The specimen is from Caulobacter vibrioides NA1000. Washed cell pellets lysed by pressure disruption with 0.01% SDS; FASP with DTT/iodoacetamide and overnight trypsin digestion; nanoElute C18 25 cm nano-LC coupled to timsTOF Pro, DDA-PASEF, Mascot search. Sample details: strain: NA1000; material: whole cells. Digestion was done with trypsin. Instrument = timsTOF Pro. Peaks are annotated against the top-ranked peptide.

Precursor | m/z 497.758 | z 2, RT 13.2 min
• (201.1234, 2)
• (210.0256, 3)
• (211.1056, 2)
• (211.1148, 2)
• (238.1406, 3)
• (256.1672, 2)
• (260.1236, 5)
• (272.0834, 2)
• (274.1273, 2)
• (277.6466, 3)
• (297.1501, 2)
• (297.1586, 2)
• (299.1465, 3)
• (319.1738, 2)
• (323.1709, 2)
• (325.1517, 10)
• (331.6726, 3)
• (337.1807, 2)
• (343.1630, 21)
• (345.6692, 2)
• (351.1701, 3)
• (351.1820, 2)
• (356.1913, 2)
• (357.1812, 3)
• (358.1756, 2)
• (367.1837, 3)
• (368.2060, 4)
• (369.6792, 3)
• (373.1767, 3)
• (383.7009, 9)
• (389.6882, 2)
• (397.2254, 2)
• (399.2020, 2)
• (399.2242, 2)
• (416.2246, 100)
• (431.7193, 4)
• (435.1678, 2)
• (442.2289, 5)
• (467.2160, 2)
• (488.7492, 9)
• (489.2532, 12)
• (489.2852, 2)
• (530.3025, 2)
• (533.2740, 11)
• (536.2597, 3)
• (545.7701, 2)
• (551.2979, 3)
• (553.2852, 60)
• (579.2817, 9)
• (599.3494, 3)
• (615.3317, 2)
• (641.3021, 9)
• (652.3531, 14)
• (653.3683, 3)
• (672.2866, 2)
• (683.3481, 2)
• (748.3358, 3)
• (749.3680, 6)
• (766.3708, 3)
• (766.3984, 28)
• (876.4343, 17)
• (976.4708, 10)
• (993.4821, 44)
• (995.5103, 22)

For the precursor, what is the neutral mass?
The neutral mass is 993.501 Da, from (m/z − 1.00728) × 2.

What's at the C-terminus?
It is arginine (R).

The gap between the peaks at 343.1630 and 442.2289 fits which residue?
Gap 99.0659: valine (V), residue mass 99.0684.

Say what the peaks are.
y3 +SGR at 319.1738, y4 +P at 416.2246, y5 +H at 553.2852, y6 +V at 652.3531, y7 +N at 766.3984, y7^2+ at 383.7009, b3 +EVN at 343.1630, b4 +V at 442.2289, b5 +H at 579.2817, y4-17 at 399.2020, y5-17 at 536.2597, y7-17 at 749.3680, b2-18 at 211.1056, b3-18 at 325.1517, a2 at 201.1234, a5 at 551.2979, p-18^2+ at 488.7492

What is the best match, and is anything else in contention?
EVNVHPSGR, 99%

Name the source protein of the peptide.
Cytosine-specific methyltransferase (CCNA_01085, A0A0H3C5I3), residues 268 to 276.

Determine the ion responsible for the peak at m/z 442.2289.
For m/z 442.2289, the assignment is b4: the first 4 residues (EVNV), charge 1+.

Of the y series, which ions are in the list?
y3, y4, y5, y6 and y7.